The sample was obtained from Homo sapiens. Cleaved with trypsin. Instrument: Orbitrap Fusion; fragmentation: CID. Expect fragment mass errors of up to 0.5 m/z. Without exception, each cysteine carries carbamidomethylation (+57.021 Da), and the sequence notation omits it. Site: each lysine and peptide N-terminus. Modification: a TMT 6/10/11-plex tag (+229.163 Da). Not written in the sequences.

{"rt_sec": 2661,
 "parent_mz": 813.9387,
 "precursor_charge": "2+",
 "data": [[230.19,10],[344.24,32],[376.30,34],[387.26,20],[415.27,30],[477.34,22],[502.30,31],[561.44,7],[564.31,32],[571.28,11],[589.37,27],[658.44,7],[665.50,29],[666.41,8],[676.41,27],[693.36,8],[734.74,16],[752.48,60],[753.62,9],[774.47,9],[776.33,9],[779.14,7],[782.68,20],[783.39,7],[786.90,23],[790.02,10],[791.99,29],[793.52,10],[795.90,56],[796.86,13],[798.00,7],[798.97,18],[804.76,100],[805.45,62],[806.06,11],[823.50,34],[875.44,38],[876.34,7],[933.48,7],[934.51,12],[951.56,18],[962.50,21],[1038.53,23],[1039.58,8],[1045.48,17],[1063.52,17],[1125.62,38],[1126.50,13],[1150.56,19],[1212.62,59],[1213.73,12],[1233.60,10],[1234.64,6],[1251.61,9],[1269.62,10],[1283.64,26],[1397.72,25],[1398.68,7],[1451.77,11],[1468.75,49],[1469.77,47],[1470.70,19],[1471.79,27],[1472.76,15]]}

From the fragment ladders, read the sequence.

The precursor at m/z 813.9387, charge 2+, has a neutral mass of 1625.863 Da.

y ladder, starting at 19.018 for water plus a proton, read from the C-terminus:
y1 376.30: +357.28 = K(+229.16)
y2 477.34: +101.04 = T
y3 564.31: +86.97 = S
y4 665.50: +101.19 = T
y5 752.48: +86.98 = S
y6 823.50: +71.02 = A
y7 951.56: +128.06 = Q
y8 1038.53: +86.97 = S
y9 1125.62: +87.09 = S
y10 1212.62: +87.00 = S
y11 1283.64: +71.02 = A
From the final y ion to the whole peptide (MH+): 343.23 = N with the terminal +229.16

In the b series, reading runs from the N-terminus and begins at a proton (1.007):
b1 344.24: +343.23 = N with the terminal +229.16
b2 415.27: +71.03 = A
b3 502.30: +87.03 = S
b4 589.37: +87.07 = S
b5 676.41: +87.04 = S
b7 875.44: +199.03 = possibly A + Q (order not shown)
b8 962.50: +87.06 = S
b9 1063.52: +101.02 = T
b10 1150.56: +87.04 = S
b11 1251.61: +101.05 = T
Spacing between the final b ion and MH+ minus water: 357.25 = K(+229.16)

For the matched peptide, NASSSQASTSTK, the calculated mass is 1625.863 Da.

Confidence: very high
Ions assigned: 804.76 prec-H2O 2+; 752.48 y5; 1212.62 y10; 875.44 b7; 1125.62 y9; 823.50 y6; 376.30 y1; 564.31 y3; 344.24 b1; 502.30 b3; 415.27 b2; 665.50 y4; 589.37 b4; 676.41 b5; 1283.64 y11; 1038.53 y8; 477.34 y2; 962.50 b8; 387.26 a2; 1150.56 b10; 951.56 y7; 1063.52 b9; 1045.48 b9-H2O; 1126.50 y9 isotope; 1213.73 y10 isotope; 934.51 y7-NH3 or a8; 571.28 b4-H2O; 1233.60 b11-H2O; 753.62 y5 isotope; 1251.61 b11; 1039.58 y8 isotope; 666.41 y4 isotope; 658.44 b5-H2O; 561.44 a4; 933.48 y7-H2O; 876.34 b7 isotope